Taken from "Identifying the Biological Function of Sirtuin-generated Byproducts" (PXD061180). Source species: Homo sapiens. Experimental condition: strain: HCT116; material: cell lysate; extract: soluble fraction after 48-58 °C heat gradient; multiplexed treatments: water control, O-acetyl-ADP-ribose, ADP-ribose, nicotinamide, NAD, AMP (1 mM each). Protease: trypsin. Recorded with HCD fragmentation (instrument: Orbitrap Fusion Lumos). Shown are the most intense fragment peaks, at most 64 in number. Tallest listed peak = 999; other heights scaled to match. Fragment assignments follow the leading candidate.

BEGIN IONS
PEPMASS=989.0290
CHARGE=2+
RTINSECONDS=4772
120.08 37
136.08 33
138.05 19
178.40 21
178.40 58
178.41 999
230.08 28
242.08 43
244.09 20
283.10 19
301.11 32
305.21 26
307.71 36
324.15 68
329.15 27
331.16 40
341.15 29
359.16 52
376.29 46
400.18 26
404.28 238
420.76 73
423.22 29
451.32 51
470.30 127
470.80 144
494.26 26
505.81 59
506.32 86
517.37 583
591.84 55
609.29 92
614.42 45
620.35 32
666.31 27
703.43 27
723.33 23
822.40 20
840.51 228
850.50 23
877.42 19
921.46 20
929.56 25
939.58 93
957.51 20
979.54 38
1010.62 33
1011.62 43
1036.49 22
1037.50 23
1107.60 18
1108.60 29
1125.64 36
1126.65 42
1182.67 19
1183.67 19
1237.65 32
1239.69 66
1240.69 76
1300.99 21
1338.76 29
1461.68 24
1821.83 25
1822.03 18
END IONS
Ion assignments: b1 +(+304.21)-V at 404.28, b2 +L at 517.37, b3 +P at 614.42, b5 +PE at 840.51, b6 +V at 939.58, b7 +A at 1010.62, b8 +D at 1125.64, b9 +G at 1182.67, b10 +G at 1239.69, b11 +V at 1338.76, a1 at 376.29, int DGG at 230.08, int ADG at 244.09, int ADGG at 301.11, int PPE at 324.15, int DGGV at 329.15, int VDSG at 359.16, int PPEV at 423.22, int PPEVA at 494.26, int PPEVAD at 609.29, Imm-Y at 136.08, tag ion at 305.21, b8 isotope at 1126.65, b9 isotope at 1183.67, b10 isotope at 1240.69
Possible peptides:
1. (+304.21)-VLPPEVADGGVVDSGVY 0.99
Modified residues: a TMTpro tag on the N-terminus
Share of listed intensity explained: 45%
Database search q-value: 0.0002
Protein match: Breast cancer anti-estrogen resistance protein 1 (BCAR1, P56945)
Taxon: Homo sapiens
Neutral mass: 1976.043 Da
Specificity: one end was not made by the enzyme
Stretches of unproven order: P4-E5, V12-Y17